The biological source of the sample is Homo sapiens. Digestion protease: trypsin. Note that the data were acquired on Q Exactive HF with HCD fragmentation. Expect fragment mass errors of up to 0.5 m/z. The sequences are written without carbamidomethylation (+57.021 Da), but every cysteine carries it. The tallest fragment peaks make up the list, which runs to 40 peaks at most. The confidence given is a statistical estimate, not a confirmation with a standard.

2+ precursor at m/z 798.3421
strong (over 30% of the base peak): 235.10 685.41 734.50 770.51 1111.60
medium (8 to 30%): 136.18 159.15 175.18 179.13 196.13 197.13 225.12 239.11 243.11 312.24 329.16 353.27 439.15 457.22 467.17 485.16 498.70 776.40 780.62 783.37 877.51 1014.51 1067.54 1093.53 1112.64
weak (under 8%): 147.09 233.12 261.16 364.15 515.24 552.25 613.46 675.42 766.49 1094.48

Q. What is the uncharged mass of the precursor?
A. The value is 1594.670 Da, the product of (m/z − 1.00728) and 2.

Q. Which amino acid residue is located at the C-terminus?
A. Arginine [R].

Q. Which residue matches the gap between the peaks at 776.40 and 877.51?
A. Difference 101.11, in line with threonine (T) (residue mass 101.05).

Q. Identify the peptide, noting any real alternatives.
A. MESHPHTTCWPGR (99%)

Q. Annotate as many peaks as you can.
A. 159.15 -> Imm-W | 175.18 -> y1 | 233.12 -> a2 | 243.11 -> b2-H2O | 261.16 -> b2 | 312.24 -> y3-NH3 | 329.16 -> y3 | 457.22 -> a4 | 467.17 -> b4-H2O | 485.16 -> b4 | 515.24 -> y4 | 675.42 -> y5 | 776.40 -> y6 | 877.51 -> y7 | 1014.51 -> y8 | 1093.53 -> y9-H2O | 1111.60 -> y9 | 1112.64 -> y9 isotope

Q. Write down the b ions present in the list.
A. b2 and b4.